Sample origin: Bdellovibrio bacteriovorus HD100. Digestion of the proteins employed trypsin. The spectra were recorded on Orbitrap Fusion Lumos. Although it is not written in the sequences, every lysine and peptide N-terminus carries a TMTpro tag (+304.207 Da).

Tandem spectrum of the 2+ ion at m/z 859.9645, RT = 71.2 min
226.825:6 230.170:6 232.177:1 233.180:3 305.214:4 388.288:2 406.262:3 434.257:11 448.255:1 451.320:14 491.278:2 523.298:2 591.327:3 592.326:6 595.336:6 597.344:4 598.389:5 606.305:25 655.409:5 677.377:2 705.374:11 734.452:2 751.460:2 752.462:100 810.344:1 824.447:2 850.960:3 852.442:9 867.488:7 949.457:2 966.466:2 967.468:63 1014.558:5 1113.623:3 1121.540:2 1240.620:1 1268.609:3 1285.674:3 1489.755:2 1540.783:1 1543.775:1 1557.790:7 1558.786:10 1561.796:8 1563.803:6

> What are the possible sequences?
EGDVFDPGFK, very high

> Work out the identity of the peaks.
{"305.214": "intact tag", "406.262": "a1", "434.257": "b1", "451.320": "y1", "491.278": "b2", "598.389": "y2", "606.305": "b3", "655.409": "y3", "677.377": "a4", "705.374": "b4", "734.452": "y4-H2O", "752.462": "y4", "824.447": "a5", "850.960": "prec-H2O^2", "852.442": "b5", "867.488": "y5", "949.457": "b6-H2O", "967.468": "b6", "1014.558": "y6", "1113.623": "y7", "1121.540": "b8", "1240.620": "a9", "1268.609": "b9", "1285.674": "y9"}